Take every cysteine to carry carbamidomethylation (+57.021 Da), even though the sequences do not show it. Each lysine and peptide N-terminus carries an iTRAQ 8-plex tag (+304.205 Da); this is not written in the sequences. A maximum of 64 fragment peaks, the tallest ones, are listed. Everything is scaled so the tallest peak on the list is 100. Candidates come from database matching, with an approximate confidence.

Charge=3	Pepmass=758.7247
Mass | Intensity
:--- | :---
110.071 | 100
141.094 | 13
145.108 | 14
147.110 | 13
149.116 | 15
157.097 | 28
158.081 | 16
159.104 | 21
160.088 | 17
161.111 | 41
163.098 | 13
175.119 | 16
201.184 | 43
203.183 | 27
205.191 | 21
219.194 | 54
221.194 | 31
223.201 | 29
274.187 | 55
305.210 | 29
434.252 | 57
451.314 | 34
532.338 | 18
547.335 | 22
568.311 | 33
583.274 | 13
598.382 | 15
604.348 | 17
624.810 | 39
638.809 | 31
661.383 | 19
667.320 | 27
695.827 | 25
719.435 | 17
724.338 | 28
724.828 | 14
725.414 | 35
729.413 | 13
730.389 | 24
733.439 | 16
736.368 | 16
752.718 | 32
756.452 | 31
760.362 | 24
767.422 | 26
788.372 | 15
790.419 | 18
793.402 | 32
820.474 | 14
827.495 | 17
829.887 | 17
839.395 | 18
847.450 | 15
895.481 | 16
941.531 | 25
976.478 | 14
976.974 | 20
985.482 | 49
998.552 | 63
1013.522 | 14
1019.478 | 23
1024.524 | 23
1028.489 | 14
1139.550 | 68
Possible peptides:
  ELGYQEDHGGGAGTFK (near certain)
Mods: only the fixed ones; Calculated mass: 2273.1538 Da; Precursor mass error: -0.7 ppm; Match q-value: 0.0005; Protein match: Uncharacterized protein (PHATRDRAFT_45609, B7FY95); Protein positions: 79-94; Organism: Phaeodactylum tricornutum; Neutral mass: 2273.152 Da; Residues whose order the peaks leave open: G3-Y4
Assigned peaks:
451.314: y1
598.382: y2
756.452: y4
827.495: y5
941.531: y7
998.552: y8
568.311: y9++
434.252: b1
547.335: b2
767.422: b4
895.481: b5
1024.524: b6
1139.550: b7
638.809: b8++
667.320: b9++
695.827: b10++
724.338: b11++
788.372: b13++
829.887: b14-H2O++
752.718: prec-H2O+++
110.071: Imm-H
305.210: whole tag

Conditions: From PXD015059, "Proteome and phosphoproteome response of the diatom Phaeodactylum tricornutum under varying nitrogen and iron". The analysed material came from Phaeodactylum tricornutum. The sample: material: cells. Enzymatic digestion was performed using trypsin. The measurements were made on LTQ Orbitrap Velos.